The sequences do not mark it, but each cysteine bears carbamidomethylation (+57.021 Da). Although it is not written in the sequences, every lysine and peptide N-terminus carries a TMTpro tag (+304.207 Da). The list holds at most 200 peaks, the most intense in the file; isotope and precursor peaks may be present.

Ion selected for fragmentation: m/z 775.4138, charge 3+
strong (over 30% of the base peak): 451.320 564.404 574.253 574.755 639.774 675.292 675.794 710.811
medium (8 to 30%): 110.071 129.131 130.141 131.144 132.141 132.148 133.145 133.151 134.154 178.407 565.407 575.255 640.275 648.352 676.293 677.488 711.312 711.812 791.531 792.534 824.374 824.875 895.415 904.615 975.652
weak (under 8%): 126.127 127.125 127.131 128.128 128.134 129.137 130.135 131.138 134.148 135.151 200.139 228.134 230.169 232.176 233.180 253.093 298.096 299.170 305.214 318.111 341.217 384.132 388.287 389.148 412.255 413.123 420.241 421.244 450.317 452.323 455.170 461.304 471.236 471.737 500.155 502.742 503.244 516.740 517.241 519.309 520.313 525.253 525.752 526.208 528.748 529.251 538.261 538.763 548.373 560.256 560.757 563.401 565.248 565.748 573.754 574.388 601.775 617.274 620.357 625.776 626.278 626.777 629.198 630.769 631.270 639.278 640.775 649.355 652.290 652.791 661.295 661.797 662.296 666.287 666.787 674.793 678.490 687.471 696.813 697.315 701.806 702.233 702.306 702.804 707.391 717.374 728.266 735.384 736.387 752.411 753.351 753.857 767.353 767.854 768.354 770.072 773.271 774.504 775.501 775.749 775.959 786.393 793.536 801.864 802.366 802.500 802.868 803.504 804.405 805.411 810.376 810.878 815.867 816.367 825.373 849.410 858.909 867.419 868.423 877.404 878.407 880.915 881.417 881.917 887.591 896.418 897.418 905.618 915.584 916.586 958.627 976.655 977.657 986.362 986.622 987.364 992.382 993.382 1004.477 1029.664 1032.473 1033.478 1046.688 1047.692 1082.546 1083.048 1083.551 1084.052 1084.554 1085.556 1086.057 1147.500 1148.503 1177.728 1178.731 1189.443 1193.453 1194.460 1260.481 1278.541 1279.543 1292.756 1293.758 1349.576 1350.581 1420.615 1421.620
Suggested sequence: DVESCHDMAALNILK - firm
Mods: only the fixed ones
Calculated mass: 2323.2161 Da
Matched intensity: 86%
Bonds covered: 14 of 14
Peaks accounted for:
mz,ion
451.320,y1
564.404,y2
677.488,y3
791.531,y4
904.615,y5
975.652,y6
1046.688,y7
1177.728,y8
1292.756,y9
420.241,b1
519.309,b2
648.352,b3
735.384,b4
895.415,b5
1032.473,b6
516.740,b6^2+
1147.500,b7
574.253,b7^2+
1278.541,b8
639.774,b8^2+
1349.576,b9
675.292,b9^2+
1420.615,b10
710.811,b10^2+
767.353,b11^2+
824.374,b12^2+
880.915,b13^2+
887.591,y5-17
958.627,y6-17
1029.664,y7-17
717.374,b4-18
877.404,b5-18
565.248,b7-18^2+
630.769,b8-18^2+
666.287,b9-18^2+
701.806,b10-18^2+
815.867,b12-17^2+
620.357,a3
707.391,a4
867.419,a5
1004.477,a6
200.139,int(LN-28)
228.134,int(LN)
253.093,int(HD)
298.096,int(CH)
299.170,int(ALN)
318.111,int(DMA)
341.217,int(LNI)
384.132,int(HDM)
389.148,int(DMAA)
412.255,int(ALNI)
413.123,int(CHD)
455.170,int(HDMA)
500.155,int(SCHD)
110.071,imm(H)
305.214,cleaved tag
126.127,reporter ion
127.125,reporter ion
127.131,reporter ion
128.128,reporter ion
128.134,reporter ion
129.131,reporter ion
129.137,reporter ion
130.135,reporter ion
130.141,reporter ion
131.138,reporter ion
131.144,reporter ion
132.141,reporter ion
132.148,reporter ion
133.145,reporter ion
133.151,reporter ion
134.148,reporter ion
134.154,reporter ion
135.151,reporter ion
421.244,b1 iso1
452.323,y1 iso1
517.241,b6^2+ iso1
520.313,b2 iso1
565.407,y2 iso1
565.748,b7-18^2+ iso1
574.755,b7^2+ iso1
575.255,b7^2+ iso2
631.270,b8-18^2+ iso1
640.275,b8^2+ iso1
640.775,b8^2+ iso2
649.355,b3 iso1
666.787,b9-18^2+ iso1
675.794,b9^2+ iso1
676.293,b9^2+ iso2
678.490,y3 iso1
702.306,b10-18^2+ iso1
702.804,b10-18^2+ iso2
711.312,b10^2+ iso1
711.812,b10^2+ iso2
736.387,b4 iso1
767.854,b11^2+ iso1
768.354,b11^2+ iso2
792.534,y4 iso1
793.536,y4 iso2
816.367,b12-17^2+ iso1
824.875,b12^2+ iso1
825.373,b12^2+ iso2
868.423,a5 iso1
878.407,b5-18 iso1
881.417,b13^2+ iso1
881.917,b13^2+ iso2
896.418,b5 iso1
897.418,b5 iso2
905.618,y5 iso1
976.655,y6 iso1
977.657,y6 iso2
1033.478,b6 iso1
1047.692,y7 iso1
1148.503,b7 iso1
1178.731,y8 iso1
1279.543,b8 iso1
1293.758,y9 iso1
1350.581,b9 iso1
1421.620,b10 iso1

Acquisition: The sample was obtained from Homo sapiens. Protease used: trypsin. Measured on Orbitrap Fusion Lumos (HCD).